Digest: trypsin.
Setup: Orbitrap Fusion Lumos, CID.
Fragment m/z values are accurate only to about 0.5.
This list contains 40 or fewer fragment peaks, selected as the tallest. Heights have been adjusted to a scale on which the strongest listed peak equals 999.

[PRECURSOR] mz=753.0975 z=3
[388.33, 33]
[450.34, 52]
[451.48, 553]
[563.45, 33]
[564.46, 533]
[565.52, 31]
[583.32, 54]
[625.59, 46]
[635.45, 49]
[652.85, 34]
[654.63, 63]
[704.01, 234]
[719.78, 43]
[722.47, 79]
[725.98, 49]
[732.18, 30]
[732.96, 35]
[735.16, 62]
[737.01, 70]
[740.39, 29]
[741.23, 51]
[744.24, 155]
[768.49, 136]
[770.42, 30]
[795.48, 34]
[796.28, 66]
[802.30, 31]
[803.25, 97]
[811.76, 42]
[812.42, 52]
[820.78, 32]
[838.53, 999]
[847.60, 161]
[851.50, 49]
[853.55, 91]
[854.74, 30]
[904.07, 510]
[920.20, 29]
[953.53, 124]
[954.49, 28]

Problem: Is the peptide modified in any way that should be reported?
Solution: Yes, it bears a TMTpro tag on the N-terminus and a TMTpro tag on K16.

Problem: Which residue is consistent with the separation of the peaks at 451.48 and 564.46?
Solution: A gap of 112.98 fits leucine or isoleucine (L/I), residue mass 113.08.

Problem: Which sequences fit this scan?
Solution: [TMTpro]-IAVMSFPAEGVESALK[TMTpro]
Probability correct: 99%

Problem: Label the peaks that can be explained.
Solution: 451.48 is y1, 564.46 is y2, 565.52 is y2 isotope, 635.45 is y3, 652.85 is y10++, 704.01 is b11++, 722.47 is y4, 768.49 is b12++, 803.25 is b13-H2O++, 838.53 is b14-H2O++, 847.60 is b14++, 851.50 is y5, 904.07 is b15++, 953.53 is b6, 954.49 is b6 isotope

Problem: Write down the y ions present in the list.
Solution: y1, y2, y3, y4, y5 and y10.

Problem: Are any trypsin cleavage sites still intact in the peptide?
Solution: None were missed.

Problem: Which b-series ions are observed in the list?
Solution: b6, b11, b12, b14 and b15.

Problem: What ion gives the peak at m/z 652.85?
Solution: The signal at m/z 652.85 corresponds to y10++, namely the last 10 residues (PAEGVESALK), charge 2+.